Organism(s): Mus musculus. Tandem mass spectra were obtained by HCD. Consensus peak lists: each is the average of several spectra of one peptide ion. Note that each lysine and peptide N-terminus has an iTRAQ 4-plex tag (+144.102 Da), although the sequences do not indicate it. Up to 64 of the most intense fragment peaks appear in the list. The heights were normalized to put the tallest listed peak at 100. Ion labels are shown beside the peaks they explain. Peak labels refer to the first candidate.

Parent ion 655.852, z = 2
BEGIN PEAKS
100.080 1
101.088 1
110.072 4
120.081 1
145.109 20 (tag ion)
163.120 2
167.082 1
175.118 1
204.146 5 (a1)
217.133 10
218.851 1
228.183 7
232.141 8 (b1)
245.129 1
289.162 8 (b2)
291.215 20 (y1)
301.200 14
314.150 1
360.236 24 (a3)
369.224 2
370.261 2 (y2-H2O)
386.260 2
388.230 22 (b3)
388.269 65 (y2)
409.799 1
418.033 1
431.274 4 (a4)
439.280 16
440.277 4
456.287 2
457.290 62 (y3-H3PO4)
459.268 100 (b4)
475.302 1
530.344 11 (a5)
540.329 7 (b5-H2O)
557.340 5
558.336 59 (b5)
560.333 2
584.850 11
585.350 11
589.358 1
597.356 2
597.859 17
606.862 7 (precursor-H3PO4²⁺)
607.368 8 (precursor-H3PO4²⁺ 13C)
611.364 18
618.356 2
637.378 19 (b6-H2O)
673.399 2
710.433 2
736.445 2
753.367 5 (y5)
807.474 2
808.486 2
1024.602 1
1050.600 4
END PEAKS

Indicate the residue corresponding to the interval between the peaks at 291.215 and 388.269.
Spacing 97.054 -> proline (P), residue mass 97.053.

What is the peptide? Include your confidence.
SGVAVPTS(+79.97)PK
Assignment confidence: very likely
Other candidates: SGVAVPT(+79.97)SPK (long shot)